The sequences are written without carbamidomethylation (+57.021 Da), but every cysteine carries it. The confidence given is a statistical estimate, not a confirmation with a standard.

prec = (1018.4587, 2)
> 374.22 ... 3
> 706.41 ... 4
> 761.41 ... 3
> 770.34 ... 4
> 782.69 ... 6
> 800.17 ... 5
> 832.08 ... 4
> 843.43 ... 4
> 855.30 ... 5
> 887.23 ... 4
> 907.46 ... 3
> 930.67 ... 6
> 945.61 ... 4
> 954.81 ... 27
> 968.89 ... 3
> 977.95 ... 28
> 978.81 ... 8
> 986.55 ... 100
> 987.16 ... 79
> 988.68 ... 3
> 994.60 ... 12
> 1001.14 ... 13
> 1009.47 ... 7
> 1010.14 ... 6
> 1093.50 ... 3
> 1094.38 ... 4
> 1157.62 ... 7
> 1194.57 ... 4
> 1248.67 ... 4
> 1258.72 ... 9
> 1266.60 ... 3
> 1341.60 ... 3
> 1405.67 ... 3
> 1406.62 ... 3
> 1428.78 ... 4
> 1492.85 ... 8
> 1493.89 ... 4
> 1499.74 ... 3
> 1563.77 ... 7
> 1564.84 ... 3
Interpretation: NMQVASFTYSHM(+15.99)M(+15.99)SLTR 99%
Calculated monoisotopic mass: 2034.8962 Da
Mass error: +3.3 ppm
Cleavages seen: 9 of 16
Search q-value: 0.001
Observed mass: 2034.903 Da
Order taken from the database: N1-Q3, M12-R17
Annotated peaks: y_8 994.60, y_10 1258.72, y_12 1492.85, y_13 1563.77, prec-H2O++ 1009.47, y_9 1157.62, y_13++ 782.69, y_14++ 832.08, y_6 770.34, b_11-H2O 1248.67, y_12 13C 1493.89, y_11 1405.67, y_13 13C 1564.84, y_7 907.46, b_11 1266.60, y_11 13C 1406.62, b_7-NH3 761.41, b_3 374.22

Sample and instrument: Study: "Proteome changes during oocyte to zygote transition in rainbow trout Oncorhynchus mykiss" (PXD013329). The analysed material came from Oncorhynchus mykiss. Experimental condition: material: egg; extract: 1% SDS lysate, in-gel trypsin digest. The proteins had been digested by trypsin. Spectra from LTQ Orbitrap Elite, fragmentation method CID. The fragment scans are low resolution (about ±0.5 m/z).